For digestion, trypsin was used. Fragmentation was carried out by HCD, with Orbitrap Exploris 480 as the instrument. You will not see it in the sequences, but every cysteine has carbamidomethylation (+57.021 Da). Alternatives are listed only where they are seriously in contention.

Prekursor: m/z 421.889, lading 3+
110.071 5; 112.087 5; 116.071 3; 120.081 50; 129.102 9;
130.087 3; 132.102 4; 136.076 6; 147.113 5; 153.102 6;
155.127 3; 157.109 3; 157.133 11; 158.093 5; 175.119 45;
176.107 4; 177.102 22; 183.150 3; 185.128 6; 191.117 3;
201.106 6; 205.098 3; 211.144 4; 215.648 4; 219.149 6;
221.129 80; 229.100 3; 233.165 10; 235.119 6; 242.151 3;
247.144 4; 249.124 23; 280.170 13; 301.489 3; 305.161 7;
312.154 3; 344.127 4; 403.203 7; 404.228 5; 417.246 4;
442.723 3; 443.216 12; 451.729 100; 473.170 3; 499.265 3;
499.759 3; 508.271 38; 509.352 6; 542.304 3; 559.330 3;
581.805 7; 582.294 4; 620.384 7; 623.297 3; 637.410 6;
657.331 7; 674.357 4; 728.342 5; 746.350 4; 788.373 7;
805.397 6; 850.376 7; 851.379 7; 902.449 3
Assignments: immonium R-NH3 112.087; immonium F 120.081; y1-H2O 157.109; y1-NH3 158.093; y1 175.119; internal-LP-CO 183.150; internal-PM-CO 201.106; internal-LP 211.144; y3²⁺ 215.648; a2 221.129; internal-PM 229.100; b2 249.124; y4²⁺ 280.170; y7³⁺ 301.489; internal-PMD 344.127; y6²⁺ 403.203; y7-H2O²⁺ 442.723; y7-NH3²⁺ 443.216; y7²⁺ 451.729; internal-PMDE 473.170; y8-H2O²⁺ 499.265; y8-NH3²⁺ 499.759; y8²⁺ 508.271; y4-NH3 542.304; y4 559.330; y9²⁺ 581.805; y5-NH3 657.331; y5 674.357; internal-PMDEVR 728.342; y6-NH3 788.373; y6 805.397; y7 902.449
Proposed peptides:
* TFLPMDEVRR, probability 99%
Molecular formula: C55H90N16O16S
Calculated monoisotopic mass: 1262.6441 Da
Intensity explained: 71%
Cleavages seen: 8 of 9
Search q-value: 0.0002